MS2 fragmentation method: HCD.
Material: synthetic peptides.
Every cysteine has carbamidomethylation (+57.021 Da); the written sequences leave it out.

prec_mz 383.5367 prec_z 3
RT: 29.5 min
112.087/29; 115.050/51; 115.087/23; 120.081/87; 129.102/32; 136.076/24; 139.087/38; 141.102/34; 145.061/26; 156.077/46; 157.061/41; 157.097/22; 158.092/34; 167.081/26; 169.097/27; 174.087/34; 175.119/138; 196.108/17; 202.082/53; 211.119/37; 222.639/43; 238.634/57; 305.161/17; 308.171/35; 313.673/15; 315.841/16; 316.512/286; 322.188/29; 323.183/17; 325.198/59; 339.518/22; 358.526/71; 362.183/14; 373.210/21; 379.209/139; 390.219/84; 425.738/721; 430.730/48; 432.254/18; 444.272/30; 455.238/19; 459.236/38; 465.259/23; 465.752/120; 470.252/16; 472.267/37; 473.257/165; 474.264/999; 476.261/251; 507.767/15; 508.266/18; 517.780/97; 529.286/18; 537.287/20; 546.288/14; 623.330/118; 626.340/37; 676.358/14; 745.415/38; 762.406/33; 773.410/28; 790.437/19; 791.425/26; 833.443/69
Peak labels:
- 175.12: y1 +R
- 322.19: y2 +F
- 379.21: y3 +G
- 476.26: y4 +P
- 238.63: y4++
- 623.33: y5 +F
- 390.22: y6++ +R
- 425.74: y7++ +A
- 474.26: y8++ +P
- 316.51: y8+++
- 517.78: y9++ +S
- 546.29: y10++ +G
- 115.05: b2 +GG
- 202.08: b3 +S
- 158.09: y1-NH3
- 305.16: y2-NH3
- 362.18: y3-NH3
- 459.24: y4-NH3
- 762.41: y6-NH3
- 833.44: y7-NH3
- 465.75: y8-NH3++
- 537.29: y10-H2O++
- 508.27: b6-H2O
- 174.09: a3
- 141.10: int(PA-CO)
- 145.06: int(GS)
- 169.10: int(PA)
- 325.20: int(PAR)
- 472.27: int(PARF)
- 626.34: int(PARFPG)
- 112.09: imm(R-NH3)
- 120.08: imm(F)
Suggested sequence: GGSPARFPGFR
ID confidence: confident, 99%
Also possible: none
Monoisotopic mass: 1147.5887 Da | Precursor error: -0.4 ppm | Neutral mass: 1147.588 Da | Order not fixed by the main ion series: none